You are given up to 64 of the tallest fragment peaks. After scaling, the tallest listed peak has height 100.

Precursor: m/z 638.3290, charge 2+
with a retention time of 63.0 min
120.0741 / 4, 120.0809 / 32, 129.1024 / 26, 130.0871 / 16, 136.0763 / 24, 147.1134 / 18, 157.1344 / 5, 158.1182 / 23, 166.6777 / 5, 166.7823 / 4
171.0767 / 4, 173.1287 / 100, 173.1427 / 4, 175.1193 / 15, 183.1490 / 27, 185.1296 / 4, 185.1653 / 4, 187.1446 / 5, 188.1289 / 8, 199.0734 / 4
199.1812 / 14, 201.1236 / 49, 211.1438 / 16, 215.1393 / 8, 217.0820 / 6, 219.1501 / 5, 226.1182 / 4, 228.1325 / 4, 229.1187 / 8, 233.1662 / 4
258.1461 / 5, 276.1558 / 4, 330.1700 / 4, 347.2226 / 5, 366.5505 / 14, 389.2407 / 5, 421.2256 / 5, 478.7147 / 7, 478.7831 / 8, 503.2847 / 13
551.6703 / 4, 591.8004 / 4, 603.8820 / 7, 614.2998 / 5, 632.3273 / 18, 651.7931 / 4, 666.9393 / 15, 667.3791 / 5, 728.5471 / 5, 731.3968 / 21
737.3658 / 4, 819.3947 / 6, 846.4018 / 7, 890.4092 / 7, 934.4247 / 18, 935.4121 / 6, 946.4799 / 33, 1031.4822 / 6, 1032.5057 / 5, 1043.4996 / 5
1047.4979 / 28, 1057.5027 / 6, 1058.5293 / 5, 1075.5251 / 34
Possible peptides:
  SLESQVENLQ(+0.98)K	99%
Modifications: deamidation on Q10
Mass error: +6.3 ppm
Matched intensity: 47%
Protein match: Nucleoprotein TPR (TPR, P12270)
Location: 1492-1502
Order not fixed by the main ion series: S1-L2, S4-Q5
Peak annotations: y1-H2O+ 129.1024 | y1-NH3+ 130.0871 | y1+ 147.1134 | a2+ 173.1287 | internal ES-H2O 199.0734 | b2+ 201.1236 | internal ES 217.0820 | internal VE 229.1187 | y2-H2O+ 258.1461 | y2+ 276.1558 | b3+ 330.1700 | y3+ 389.2407 | y7-H2O++ 421.2256 | y4+ 503.2847 | y5+ 632.3273 | y6+ 731.3968 | y8+ 946.4799 | y9+ 1075.5251

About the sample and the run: Source organism: Homo sapiens. Sample details: run type: fraction series; strain: HEK293; material: cells; dose: 25 µg peptide; fraction: 02. Digest: trypsin. Spectra were acquired by HCD fragmentation.